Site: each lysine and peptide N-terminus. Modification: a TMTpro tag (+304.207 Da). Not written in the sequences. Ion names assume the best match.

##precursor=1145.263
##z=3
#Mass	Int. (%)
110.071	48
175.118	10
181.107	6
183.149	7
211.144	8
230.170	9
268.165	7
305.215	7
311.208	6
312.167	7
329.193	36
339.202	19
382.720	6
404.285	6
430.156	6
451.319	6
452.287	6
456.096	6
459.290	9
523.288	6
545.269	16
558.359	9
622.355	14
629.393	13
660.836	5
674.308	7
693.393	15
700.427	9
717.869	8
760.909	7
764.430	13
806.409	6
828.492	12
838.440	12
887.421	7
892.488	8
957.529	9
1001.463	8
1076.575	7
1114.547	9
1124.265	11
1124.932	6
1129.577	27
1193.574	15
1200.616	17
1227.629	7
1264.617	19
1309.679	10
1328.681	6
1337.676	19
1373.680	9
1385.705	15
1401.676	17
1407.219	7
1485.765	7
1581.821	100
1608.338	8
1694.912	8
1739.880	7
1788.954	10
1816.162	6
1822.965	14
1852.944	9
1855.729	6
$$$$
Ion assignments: 1581.82 (y15) | 110.07 (immonium H) | 329.19 (y3) | 1129.58 (b9-CH4SO) | 1264.62 (b10) | 339.20 (internal-PLGA) | 1337.68 (b11-CH4SO) | 1200.62 (b10-CH4SO) | 1401.68 (b11) | 545.27 (y5) | 1193.57 (b9) | 1385.71 (y13) | 693.39 (b4) | 1822.97 (y18) | 622.36 (b3) | 764.43 (b5) | 629.39 (b4-CH4SO) | 828.49 (b6-CH4SO) | 1788.95 (b16-CH4SO) | 175.12 (y1) | 1373.68 (a11) | 1852.94 (b16) | 700.43 (b5-CH4SO) | 957.53 (b7-CH4SO) | 558.36 (b3-CH4SO) | 1114.55 (y10) | 459.29 (b2-CH4SO) | 892.49 (b6) | 1694.91 (y16) | 211.14 (internal-PL) | 1001.46 (y9) | 1227.63 (y11) | 268.17 (internal-PLG) | 887.42 (y8) | 312.17 (y3-NH3) | 674.31 (y6) | 183.15 (internal-PL-CO) | 1739.88 (b15) | 305.22 (whole tag) | 1076.58 (y21-H2O++) | 1328.68 (y12) | 430.16 (internal-QEGD) | 523.29 (b2) | 806.41 (b13++) | 452.29 (internal-PLGAL)
Proposed peptide: M(ox)AVAAQEGDAHPLGALPVGTLINNVESEPGR (0.99)
Backbone bonds with an ion: 21 of 30
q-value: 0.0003
From protein: Large ribosomal subunit protein uL2m (Mrpl2, Q9D773)
Position in protein: 173-203
Taxon: Mus musculus
Stretches of unproven order: M1-A2, E7-D9, P12-L13, G14-A15, P17-V18, N24-V25, S27-E28, P29-G30

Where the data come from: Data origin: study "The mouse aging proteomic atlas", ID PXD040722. Species of origin: Mus musculus. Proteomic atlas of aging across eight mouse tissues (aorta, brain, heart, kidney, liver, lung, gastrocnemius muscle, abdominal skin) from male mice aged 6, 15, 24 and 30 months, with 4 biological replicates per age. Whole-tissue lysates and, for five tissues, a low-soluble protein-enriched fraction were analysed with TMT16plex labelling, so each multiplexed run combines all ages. The sample: strain: C57BL/6J; genotype: wild type; mixed in run: ages 6, 15, 24 and 30 months. The protease used was trypsin. For these measurements the instrument was Orbitrap Fusion Lumos.